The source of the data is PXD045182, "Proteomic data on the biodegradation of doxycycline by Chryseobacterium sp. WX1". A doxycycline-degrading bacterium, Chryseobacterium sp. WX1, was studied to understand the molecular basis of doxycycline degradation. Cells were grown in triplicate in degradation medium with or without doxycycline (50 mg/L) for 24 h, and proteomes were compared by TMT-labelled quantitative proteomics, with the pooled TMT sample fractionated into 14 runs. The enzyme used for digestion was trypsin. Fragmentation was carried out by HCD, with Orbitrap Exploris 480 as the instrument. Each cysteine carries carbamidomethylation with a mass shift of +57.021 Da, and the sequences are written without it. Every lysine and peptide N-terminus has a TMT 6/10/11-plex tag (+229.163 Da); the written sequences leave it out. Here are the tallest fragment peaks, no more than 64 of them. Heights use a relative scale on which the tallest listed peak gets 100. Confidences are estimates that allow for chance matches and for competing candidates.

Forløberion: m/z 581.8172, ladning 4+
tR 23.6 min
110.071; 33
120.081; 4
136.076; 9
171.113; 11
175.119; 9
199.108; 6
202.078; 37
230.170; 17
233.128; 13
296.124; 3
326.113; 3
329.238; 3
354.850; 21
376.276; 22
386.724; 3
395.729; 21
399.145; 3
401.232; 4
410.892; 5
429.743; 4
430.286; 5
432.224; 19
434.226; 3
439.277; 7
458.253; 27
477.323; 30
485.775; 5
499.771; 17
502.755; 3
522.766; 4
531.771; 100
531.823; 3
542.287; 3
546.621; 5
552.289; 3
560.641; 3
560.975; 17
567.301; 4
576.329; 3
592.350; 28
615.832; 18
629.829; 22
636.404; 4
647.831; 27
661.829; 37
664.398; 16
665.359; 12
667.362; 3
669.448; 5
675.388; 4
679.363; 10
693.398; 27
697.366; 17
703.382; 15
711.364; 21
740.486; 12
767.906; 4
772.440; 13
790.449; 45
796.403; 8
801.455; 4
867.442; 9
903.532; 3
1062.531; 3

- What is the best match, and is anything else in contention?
  VTPHHGGM[Oxidation]PYVLPTDTK
Probability: 99%

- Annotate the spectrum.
  110.071: imm H
136.076: imm Y
171.113: int. TP-CO
199.108: int. TP
230.170: cleaved tag
329.238: b1
354.850: b8(3+)
376.276: y1
386.724: y5-H2O(2+)
395.729: y5(2+)
399.145: int. HGGM[Oxidation]
401.232: b5(2+)
429.743: b6(2+)
430.286: b2
458.253: b7(2+)
477.323: y2
522.766: b8-H2O(2+)
531.771: b8(2+)
592.350: y3
636.404: a4
661.829: b10(2+)
664.398: b4
675.388: y4-H2O
693.398: y4
711.364: b11(2+)
767.906: b12(2+)
772.440: y5-H2O
790.449: y5
801.455: b5
903.532: y6
1062.531: b8